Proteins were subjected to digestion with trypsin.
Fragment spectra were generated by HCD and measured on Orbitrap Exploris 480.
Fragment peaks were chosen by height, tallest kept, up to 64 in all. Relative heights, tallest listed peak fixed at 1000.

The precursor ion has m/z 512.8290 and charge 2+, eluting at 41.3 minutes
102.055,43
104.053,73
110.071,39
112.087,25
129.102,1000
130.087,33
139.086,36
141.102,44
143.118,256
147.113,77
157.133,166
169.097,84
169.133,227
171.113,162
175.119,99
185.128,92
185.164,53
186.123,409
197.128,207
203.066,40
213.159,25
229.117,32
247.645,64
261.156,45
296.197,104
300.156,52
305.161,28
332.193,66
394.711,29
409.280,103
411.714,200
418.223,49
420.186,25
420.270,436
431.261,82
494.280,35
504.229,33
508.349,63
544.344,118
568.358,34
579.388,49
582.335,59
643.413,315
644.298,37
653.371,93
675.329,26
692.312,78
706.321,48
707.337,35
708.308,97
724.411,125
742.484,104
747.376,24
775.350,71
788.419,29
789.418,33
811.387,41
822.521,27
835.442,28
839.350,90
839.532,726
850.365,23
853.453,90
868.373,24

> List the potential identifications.
GKPVVLVANK
Est. probability: 99%
Lower-ranked matches: none in contention

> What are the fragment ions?
* 147.113 = y1+ +K
* 261.156 = y2+ +N
* 332.193 = y3+ +A
* 431.261 = y4+ +V
* 544.344 = y5+ +L
* 643.413 = y6+ +V
* 742.484 = y7+ +V
* 839.532 = y8+ +P
* 420.270 = y8++
* 186.123 = b2+ +GK
* 129.102 = y1-H2O+
* 130.087 = y1-NH3+
* 169.097 = b2-NH3+
* 296.197 = internal PVV
* 409.280 = internal PVVL
* 508.349 = internal PVVLV
* 579.388 = internal PVVLVA
Another precursor seems to contribute: GLEAAANHIK, charge 2, m/z 512.28; its peaks: b2+ 171.113, b3+ 300.156, y5+ 582.335, y6+ 653.371, y7+ 724.411, y8+ 853.453